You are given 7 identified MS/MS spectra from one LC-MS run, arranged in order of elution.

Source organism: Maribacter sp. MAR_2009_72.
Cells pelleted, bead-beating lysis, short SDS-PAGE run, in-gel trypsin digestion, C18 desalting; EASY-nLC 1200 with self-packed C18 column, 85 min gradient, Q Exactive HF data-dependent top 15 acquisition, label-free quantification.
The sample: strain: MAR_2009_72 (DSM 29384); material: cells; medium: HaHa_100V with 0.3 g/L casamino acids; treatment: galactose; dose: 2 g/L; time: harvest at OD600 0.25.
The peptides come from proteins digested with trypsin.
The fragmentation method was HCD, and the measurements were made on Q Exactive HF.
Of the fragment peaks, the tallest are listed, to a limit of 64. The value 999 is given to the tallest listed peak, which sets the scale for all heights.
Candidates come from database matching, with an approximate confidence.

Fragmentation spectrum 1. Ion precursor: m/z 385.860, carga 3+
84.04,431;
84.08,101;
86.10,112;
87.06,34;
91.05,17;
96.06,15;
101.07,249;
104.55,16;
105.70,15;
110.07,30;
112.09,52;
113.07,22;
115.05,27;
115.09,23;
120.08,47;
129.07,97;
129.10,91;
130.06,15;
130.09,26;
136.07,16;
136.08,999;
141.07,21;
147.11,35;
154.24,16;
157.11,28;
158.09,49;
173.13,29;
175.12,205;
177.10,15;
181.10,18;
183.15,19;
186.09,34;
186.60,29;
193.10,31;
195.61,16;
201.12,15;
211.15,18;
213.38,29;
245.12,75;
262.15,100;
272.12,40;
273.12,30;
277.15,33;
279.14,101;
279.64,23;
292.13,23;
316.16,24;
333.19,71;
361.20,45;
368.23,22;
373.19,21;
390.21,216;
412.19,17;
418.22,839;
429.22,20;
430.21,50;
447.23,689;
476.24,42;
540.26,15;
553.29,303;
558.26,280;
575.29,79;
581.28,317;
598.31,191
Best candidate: RGFGYQGGASR - 99%
Monoisotopic mass: 1154.5581 Da | Neutral mass: 1154.558 Da
Annotated peaks:
84.04,431 imm Q-NH3;
84.08,101 ?;
86.10,112 ?;
87.06,34 int(GG-CO);
91.05,17 ?;
96.06,15 ?;
101.07,249 imm Q;
104.55,16 ?;
105.70,15 ?;
110.07,30 ?;
112.09,52 imm R-NH3;
113.07,22 ?;
115.05,27 int(GG);
115.09,23 ?;
120.08,47 imm F;
129.07,97 int(GA);
129.10,91 ?;
130.06,15 ?;
130.09,26 ?;
136.07,16 ?;
136.08,999 imm Y;
141.07,21 ?;
147.11,35 ?;
154.24,16 ?;
157.11,28 y1-H2O;
158.09,49 y1-NH3;
173.13,29 ?;
175.12,205 y1;
177.10,15 ?;
181.10,18 ?;
183.15,19 ?;
186.09,34 int(QG);
186.60,29 y4-H2O++;
193.10,31 ?;
195.61,16 y4++;
201.12,15 ?;
211.15,18 ?;
213.38,29 ?;
245.12,75 y2-NH3;
262.15,100 y2;
272.12,40 ?;
273.12,30 int(GGAS);
277.15,33 ?;
279.14,101 y6-H2O++;
279.64,23 y6-NH3++;
292.13,23 int(YQ);
316.16,24 y3-NH3;
333.19,71 y3;
361.20,45 b3;
368.23,22 ?;
373.19,21 y4-NH3;
390.21,216 y4;
412.19,17 b8++;
418.22,839 b4;
429.22,20 y5-H2O;
430.21,50 y5-NH3;
447.23,689 y5;
476.24,42 ?;
540.26,15 ?;
553.29,303 a5;
558.26,280 y6-NH3;
575.29,79 y6;
581.28,317 b5;
598.31,191 ?

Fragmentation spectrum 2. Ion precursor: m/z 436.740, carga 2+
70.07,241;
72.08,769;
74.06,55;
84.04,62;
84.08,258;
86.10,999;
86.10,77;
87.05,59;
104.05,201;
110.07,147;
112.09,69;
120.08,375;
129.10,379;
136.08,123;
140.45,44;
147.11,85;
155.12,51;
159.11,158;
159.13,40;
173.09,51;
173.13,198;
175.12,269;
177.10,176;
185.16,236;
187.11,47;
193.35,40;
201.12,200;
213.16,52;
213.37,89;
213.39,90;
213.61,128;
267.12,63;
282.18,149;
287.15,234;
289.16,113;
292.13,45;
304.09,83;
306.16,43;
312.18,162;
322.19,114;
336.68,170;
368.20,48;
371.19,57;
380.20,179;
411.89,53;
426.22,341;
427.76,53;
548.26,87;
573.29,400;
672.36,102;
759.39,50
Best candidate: LSVFHNR - 99%
Monoisotopic mass: 871.4664 Da | Neutral mass: 871.465 Da
Annotated peaks:
70.07,241 ?;
72.08,769 imm V;
74.06,55 ?;
84.04,62 ?;
84.08,258 ?;
86.10,999 imm L/I;
86.10,77 ?;
87.05,59 imm N;
104.05,201 ?;
110.07,147 imm H;
112.09,69 imm R-NH3;
120.08,375 imm F;
129.10,379 ?;
136.08,123 ?;
140.45,44 ?;
147.11,85 ?;
155.12,51 ?;
159.11,158 int(SV-CO);
159.13,40 ?;
173.09,51 ?;
173.13,198 a2;
175.12,269 y1;
177.10,176 ?;
185.16,236 ?;
187.11,47 int(SV);
193.35,40 ?;
201.12,200 b2;
213.16,52 ?;
213.37,89 ?;
213.39,90 ?;
213.61,128 ?;
267.12,63 ?;
282.18,149 b3-H2O;
287.15,234 y4++;
289.16,113 y2;
292.13,45 ?;
304.09,83 ?;
306.16,43 ?;
312.18,162 ?;
322.19,114 ?;
336.68,170 y5++;
368.20,48 ?;
371.19,57 y6-H2O++;
380.20,179 y6++;
411.89,53 ?;
426.22,341 y3;
427.76,53 ?;
548.26,87 ?;
573.29,400 y4;
672.36,102 y5;
759.39,50 y6

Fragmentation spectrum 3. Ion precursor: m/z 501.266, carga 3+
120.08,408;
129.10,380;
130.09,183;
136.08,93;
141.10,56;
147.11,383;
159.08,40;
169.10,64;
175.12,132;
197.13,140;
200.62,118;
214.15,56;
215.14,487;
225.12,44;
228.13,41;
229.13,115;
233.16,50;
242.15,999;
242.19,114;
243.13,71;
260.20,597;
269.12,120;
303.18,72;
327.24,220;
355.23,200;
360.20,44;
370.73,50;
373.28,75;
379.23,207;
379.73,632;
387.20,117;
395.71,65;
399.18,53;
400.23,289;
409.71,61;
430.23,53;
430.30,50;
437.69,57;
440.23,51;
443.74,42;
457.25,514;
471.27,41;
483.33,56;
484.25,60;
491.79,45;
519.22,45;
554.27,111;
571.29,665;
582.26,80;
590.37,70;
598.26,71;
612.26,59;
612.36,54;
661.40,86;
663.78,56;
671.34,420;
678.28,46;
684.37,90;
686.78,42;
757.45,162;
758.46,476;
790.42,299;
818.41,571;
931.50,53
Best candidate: IRETGNFINPANR - 99%
Monoisotopic mass: 1500.7797 Da | Neutral mass: 1500.776 Da
Annotated peaks:
120.08,408 imm F;
129.10,380 ?;
130.09,183 ?;
136.08,93 ?;
141.10,56 ?;
147.11,383 ?;
159.08,40 ?;
169.10,64 ?;
175.12,132 y1;
197.13,140 ?;
200.62,118 ?;
214.15,56 ?;
215.14,487 ?;
225.12,44 ?;
228.13,41 ?;
229.13,115 y4++;
233.16,50 ?;
242.15,999 ?;
242.19,114 ?;
243.13,71 ?;
260.20,597 ?;
269.12,120 ?;
303.18,72 ?;
327.24,220 ?;
355.23,200 ?;
360.20,44 y3;
370.73,50 ?;
373.28,75 ?;
379.23,207 ?;
379.73,632 ?;
387.20,117 int(RET);
395.71,65 ?;
399.18,53 ?;
400.23,289 ?;
409.71,61 b7++;
430.23,53 ?;
430.30,50 ?;
437.69,57 ?;
440.23,51 y4-NH3;
443.74,42 ?;
457.25,514 y4;
471.27,41 ?;
483.33,56 ?;
484.25,60 ?;
491.79,45 ?;
519.22,45 ?;
554.27,111 y5-NH3;
571.29,665 y5;
582.26,80 ?;
590.37,70 ?;
598.26,71 ?;
612.26,59 ?;
612.36,54 ?;
661.40,86 ?;
663.78,56 ?;
671.34,420 b6;
678.28,46 ?;
684.37,90 y6;
686.78,42 ?;
757.45,162 ?;
758.46,476 ?;
790.42,299 a7;
818.41,571 b7;
931.50,53 b8

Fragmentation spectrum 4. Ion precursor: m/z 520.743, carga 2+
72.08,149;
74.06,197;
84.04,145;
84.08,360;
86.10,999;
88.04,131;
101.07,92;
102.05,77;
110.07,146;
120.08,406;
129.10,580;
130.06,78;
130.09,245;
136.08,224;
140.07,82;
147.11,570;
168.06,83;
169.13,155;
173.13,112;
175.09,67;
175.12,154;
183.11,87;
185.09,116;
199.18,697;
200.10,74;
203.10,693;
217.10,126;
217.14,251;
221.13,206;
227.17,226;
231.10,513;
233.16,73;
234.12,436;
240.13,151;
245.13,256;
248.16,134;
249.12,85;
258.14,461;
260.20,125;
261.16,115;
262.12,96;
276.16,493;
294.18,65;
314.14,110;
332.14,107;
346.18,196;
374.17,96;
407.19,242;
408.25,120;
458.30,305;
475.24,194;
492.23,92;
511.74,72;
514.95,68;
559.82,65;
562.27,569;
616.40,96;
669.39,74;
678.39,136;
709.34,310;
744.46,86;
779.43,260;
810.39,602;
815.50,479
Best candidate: TETFSGGWR - 99%
Monoisotopic mass: 1039.4723 Da | Neutral mass: 1039.471 Da
Annotated peaks:
72.08,149 ?;
74.06,197 a1;
84.04,145 imm E-H2O;
84.08,360 ?;
86.10,999 ?;
88.04,131 ?;
101.07,92 ?;
102.05,77 imm E;
110.07,146 ?;
120.08,406 imm F;
129.10,580 ?;
130.06,78 ?;
130.09,245 ?;
136.08,224 ?;
140.07,82 ?;
147.11,570 ?;
168.06,83 ?;
169.13,155 ?;
173.13,112 ?;
175.09,67 ?;
175.12,154 y1;
183.11,87 ?;
185.09,116 ?;
199.18,697 ?;
200.10,74 ?;
203.10,693 a2;
217.10,126 ?;
217.14,251 ?;
221.13,206 ?;
227.17,226 ?;
231.10,513 b2;
233.16,73 ?;
234.12,436 ?;
240.13,151 ?;
245.13,256 ?;
248.16,134 ?;
249.12,85 ?;
258.14,461 ?;
260.20,125 ?;
261.16,115 ?;
262.12,96 ?;
276.16,493 ?;
294.18,65 ?;
314.14,110 b3-H2O;
332.14,107 b3;
346.18,196 ?;
374.17,96 ?;
407.19,242 ?;
408.25,120 ?;
458.30,305 ?;
475.24,194 y4;
492.23,92 ?;
511.74,72 ?;
514.95,68 ?;
559.82,65 ?;
562.27,569 y5;
616.40,96 ?;
669.39,74 ?;
678.39,136 ?;
709.34,310 y6;
744.46,86 ?;
779.43,260 ?;
810.39,602 y7;
815.50,479 ?

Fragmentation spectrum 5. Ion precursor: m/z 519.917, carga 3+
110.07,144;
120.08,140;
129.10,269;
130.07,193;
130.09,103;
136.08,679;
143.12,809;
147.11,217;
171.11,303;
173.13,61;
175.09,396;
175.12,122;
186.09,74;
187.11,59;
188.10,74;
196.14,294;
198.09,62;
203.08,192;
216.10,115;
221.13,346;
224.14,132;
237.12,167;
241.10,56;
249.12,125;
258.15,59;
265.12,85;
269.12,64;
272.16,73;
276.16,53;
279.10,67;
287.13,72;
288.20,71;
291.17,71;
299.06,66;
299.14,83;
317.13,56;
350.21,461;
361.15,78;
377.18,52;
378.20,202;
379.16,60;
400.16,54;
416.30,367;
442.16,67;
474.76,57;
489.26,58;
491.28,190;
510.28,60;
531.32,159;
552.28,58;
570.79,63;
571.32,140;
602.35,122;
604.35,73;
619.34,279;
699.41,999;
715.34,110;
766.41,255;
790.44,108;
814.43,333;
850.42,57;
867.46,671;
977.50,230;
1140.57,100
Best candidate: MANTYYDPADLRK - 99%
Monoisotopic mass: 1556.7293 Da | Neutral mass: 1556.729 Da
Annotated peaks:
110.07,144 ?;
120.08,140 ?;
129.10,269 y1-H2O;
130.07,193 ?;
130.09,103 y1-NH3;
136.08,679 imm Y;
143.12,809 ?;
147.11,217 y1;
171.11,303 ?;
173.13,61 ?;
175.09,396 a2;
175.12,122 ?;
186.09,74 ?;
187.11,59 ?;
188.10,74 ?;
196.14,294 ?;
198.09,62 ?;
203.08,192 b2;
216.10,115 ?;
221.13,346 ?;
224.14,132 ?;
237.12,167 ?;
241.10,56 ?;
249.12,125 ?;
258.15,59 ?;
265.12,85 ?;
269.12,64 int(ANT-H2O);
272.16,73 ?;
276.16,53 ?;
279.10,67 ?;
287.13,72 int(ANT);
288.20,71 ?;
291.17,71 ?;
299.06,66 ?;
299.14,83 ?;
317.13,56 b3;
350.21,461 y6++;
361.15,78 ?;
377.18,52 ?;
378.20,202 ?;
379.16,60 ?;
400.16,54 b4-H2O;
416.30,367 y3;
442.16,67 int(YYD);
474.76,57 ?;
489.26,58 y8++;
491.28,190 ?;
510.28,60 ?;
531.32,159 y4;
552.28,58 ?;
570.79,63 y9++;
571.32,140 ?;
602.35,122 ?;
604.35,73 ?;
619.34,279 ?;
699.41,999 y6;
715.34,110 ?;
766.41,255 ?;
790.44,108 ?;
814.43,333 ?;
850.42,57 ?;
867.46,671 ?;
977.50,230 y8;
1140.57,100 y9

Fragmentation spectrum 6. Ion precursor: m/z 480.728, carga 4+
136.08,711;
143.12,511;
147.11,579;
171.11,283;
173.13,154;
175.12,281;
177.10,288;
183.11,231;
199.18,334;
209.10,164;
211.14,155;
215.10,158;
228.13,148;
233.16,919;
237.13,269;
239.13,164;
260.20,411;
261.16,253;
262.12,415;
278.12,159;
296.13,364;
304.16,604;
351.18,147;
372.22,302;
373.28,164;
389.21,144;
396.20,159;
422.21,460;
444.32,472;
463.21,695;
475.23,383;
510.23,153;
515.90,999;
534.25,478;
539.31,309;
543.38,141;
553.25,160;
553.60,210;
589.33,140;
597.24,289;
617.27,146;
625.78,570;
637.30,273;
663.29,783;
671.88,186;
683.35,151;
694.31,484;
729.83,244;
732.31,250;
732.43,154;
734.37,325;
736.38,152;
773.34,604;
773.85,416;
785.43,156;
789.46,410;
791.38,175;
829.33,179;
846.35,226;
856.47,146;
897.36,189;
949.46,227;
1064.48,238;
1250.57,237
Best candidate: GGFISAHWDGTKETEER - 99%
Monoisotopic mass: 1918.8810 Da | Neutral mass: 1918.883 Da
Annotated peaks:
136.08,711 ?;
143.12,511 ?;
147.11,579 ?;
171.11,283 ?;
173.13,154 ?;
175.12,281 y1;
177.10,288 ?;
183.11,231 ?;
199.18,334 ?;
209.10,164 ?;
211.14,155 ?;
215.10,158 ?;
228.13,148 ?;
233.16,919 ?;
237.13,269 ?;
239.13,164 ?;
260.20,411 ?;
261.16,253 ?;
262.12,415 b3;
278.12,159 int(SAH-H2O);
296.13,364 int(SAH);
304.16,604 y2;
351.18,147 ?;
372.22,302 ?;
373.28,164 ?;
389.21,144 ?;
396.20,159 y6++;
422.21,460 ?;
444.32,472 ?;
463.21,695 y11+++;
475.23,383 y8++;
510.23,153 ?;
515.90,999 y13+++;
534.25,478 y4;
539.31,309 ?;
543.38,141 ?;
553.25,160 ?;
553.60,210 y14+++;
589.33,140 ?;
597.24,289 ?;
617.27,146 y10-NH3++;
625.78,570 y10++;
637.30,273 ?;
663.29,783 y5;
671.88,186 ?;
683.35,151 ?;
694.31,484 y11++;
729.83,244 y12++;
732.31,250 ?;
732.43,154 ?;
734.37,325 ?;
736.38,152 ?;
773.34,604 y13++;
773.85,416 ?;
785.43,156 ?;
789.46,410 ?;
791.38,175 y6;
829.33,179 ?;
846.35,226 ?;
856.47,146 ?;
897.36,189 ?;
949.46,227 y8;
1064.48,238 y9;
1250.57,237 y10

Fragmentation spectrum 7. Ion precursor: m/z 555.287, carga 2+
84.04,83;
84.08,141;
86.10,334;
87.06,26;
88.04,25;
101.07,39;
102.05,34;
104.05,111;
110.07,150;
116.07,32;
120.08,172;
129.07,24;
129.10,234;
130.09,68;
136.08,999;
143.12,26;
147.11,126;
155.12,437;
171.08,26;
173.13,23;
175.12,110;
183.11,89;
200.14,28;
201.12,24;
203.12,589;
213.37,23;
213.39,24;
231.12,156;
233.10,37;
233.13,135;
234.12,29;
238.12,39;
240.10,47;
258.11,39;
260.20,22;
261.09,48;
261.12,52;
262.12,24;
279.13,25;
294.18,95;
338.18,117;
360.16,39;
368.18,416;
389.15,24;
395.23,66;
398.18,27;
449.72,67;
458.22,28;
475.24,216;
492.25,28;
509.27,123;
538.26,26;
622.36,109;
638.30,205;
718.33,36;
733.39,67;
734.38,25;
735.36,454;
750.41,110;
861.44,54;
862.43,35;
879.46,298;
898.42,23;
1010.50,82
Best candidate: VMEQINTFK - 99%
Monoisotopic mass: 1108.5587 Da | Neutral mass: 1108.559 Da
Annotated peaks:
84.04,83 imm E-H2O;
84.08,141 imm K-NH3;
86.10,334 imm L/I;
87.06,26 imm N;
88.04,25 ?;
101.07,39 imm Q;
102.05,34 imm E;
104.05,111 imm M;
110.07,150 ?;
116.07,32 ?;
120.08,172 imm F;
129.07,24 ?;
129.10,234 y1-H2O;
130.09,68 y1-NH3;
136.08,999 ?;
143.12,26 ?;
147.11,126 y1;
155.12,437 ?;
171.08,26 ?;
173.13,23 ?;
175.12,110 ?;
183.11,89 ?;
200.14,28 ?;
201.12,24 ?;
203.12,589 a2;
213.37,23 ?;
213.39,24 ?;
231.12,156 b2;
233.10,37 ?;
233.13,135 ?;
234.12,29 ?;
238.12,39 ?;
240.10,47 ?;
258.11,39 ?;
260.20,22 ?;
261.09,48 ?;
261.12,52 ?;
262.12,24 ?;
279.13,25 ?;
294.18,95 y2;
338.18,117 ?;
360.16,39 b3;
368.18,416 ?;
389.15,24 int(MEQ);
395.23,66 y3;
398.18,27 ?;
449.72,67 ?;
458.22,28 ?;
475.24,216 ?;
492.25,28 y4-NH3;
509.27,123 y4;
538.26,26 ?;
622.36,109 y5;
638.30,205 ?;
718.33,36 ?;
733.39,67 y6-NH3;
734.38,25 ?;
735.36,454 ?;
750.41,110 y6;
861.44,54 y7-H2O;
862.43,35 y7-NH3;
879.46,298 y7;
898.42,23 ?;
1010.50,82 y8